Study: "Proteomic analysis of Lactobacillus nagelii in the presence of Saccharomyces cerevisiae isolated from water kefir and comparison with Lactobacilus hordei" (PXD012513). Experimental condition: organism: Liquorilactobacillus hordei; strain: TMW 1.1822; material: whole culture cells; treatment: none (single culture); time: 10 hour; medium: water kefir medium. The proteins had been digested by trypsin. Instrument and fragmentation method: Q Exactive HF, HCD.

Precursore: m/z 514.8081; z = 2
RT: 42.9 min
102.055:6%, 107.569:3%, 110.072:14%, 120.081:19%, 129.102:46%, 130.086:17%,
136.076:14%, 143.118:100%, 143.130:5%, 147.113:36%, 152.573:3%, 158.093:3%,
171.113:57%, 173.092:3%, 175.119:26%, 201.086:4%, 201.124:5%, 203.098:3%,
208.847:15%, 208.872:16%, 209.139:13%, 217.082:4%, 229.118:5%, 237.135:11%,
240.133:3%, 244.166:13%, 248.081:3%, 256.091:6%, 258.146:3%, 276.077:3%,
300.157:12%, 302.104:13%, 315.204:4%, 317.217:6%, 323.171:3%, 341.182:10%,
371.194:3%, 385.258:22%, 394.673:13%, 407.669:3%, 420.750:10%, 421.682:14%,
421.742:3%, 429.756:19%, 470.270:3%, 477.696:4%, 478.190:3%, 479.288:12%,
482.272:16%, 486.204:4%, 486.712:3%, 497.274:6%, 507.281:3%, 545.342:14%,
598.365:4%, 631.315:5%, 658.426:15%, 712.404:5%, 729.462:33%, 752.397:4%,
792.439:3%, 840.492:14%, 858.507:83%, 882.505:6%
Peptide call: AVEAIRLEK
Probability correct: 0.99
Modified residues: none
Monoisotopic mass: 1027.6026 Da
Mass error: -0.9 ppm
Explained intensity: 61%
Cleavages seen: 6 of 8
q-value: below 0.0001
Source protein: Methionine ABC transporter ATP-binding protein (BSQ49_03690, A0A3Q8CCQ4)
Position in protein: 2-10
Protein's organism: Liquorilactobacillus hordei
Precursor neutral mass: 1027.602 Da
Peak labels:
* 147.113 = y1
* 545.342 = y4
* 658.426 = y5
* 729.462 = y6
* 858.507 = y7
* 429.756 = y7^2
* 479.288 = y8^2
* 171.113 = b2
* 300.157 = b3
* 371.194 = b4
* 882.505 = b8
* 129.102 = y1-H2O
* 130.086 = y1-NH3
* 258.146 = y2-H2O
* 840.492 = y7-H2O
* 420.750 = y7-H2O^2
* 143.118 = a2
* 173.092 = internal EA-CO
* 201.086 = internal EA
* 201.124 = internal VE-CO
* 229.118 = internal VE
* 470.270 = internal EAIR
* 102.055 = imm(E)